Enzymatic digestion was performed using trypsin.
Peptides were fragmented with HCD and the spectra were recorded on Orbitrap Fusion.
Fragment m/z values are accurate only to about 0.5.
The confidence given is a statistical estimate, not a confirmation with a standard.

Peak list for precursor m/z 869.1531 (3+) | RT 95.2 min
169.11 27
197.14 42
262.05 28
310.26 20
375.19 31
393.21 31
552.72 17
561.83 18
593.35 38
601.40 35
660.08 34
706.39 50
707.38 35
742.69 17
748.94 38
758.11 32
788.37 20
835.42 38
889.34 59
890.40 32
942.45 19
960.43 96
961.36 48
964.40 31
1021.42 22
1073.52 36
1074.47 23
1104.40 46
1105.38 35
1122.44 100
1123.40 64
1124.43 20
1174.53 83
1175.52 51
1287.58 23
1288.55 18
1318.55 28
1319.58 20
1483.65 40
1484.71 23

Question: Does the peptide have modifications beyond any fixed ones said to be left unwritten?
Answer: No, none.

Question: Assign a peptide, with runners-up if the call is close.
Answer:
- HGTIALIEEGTPVITIATQTALLDK: near certain

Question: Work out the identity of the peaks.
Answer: y2 at 262.05 | y3 at 375.19 | b11-H2O 2+ at 552.72 | b11 2+ at 561.83 | b6 at 593.35 | b12-H2O 2+ at 601.40 | b13 2+ or y6 at 660.08 | b7 at 706.39 | y14 2+ at 742.69 | y7 at 788.37 | b8 at 835.42 | y8 at 889.34 | y8 isotope at 890.40 | y9-H2O at 942.45 | y9 at 960.43 | y9 isotope at 961.36 | b9 at 964.40 | b10 at 1021.42 | y10 at 1073.52 | y10 isotope at 1074.47 | b11-H2O at 1104.40 | b11-H2O isotope at 1105.38 | b11 at 1122.44 | b11 isotope at 1123.40 | y11 at 1174.53 | y11 isotope at 1175.52 | y12 at 1287.58 | y12 isotope at 1288.55 | b13 at 1318.55 | b13 isotope at 1319.58 | y14 at 1483.65 | y14 isotope at 1484.71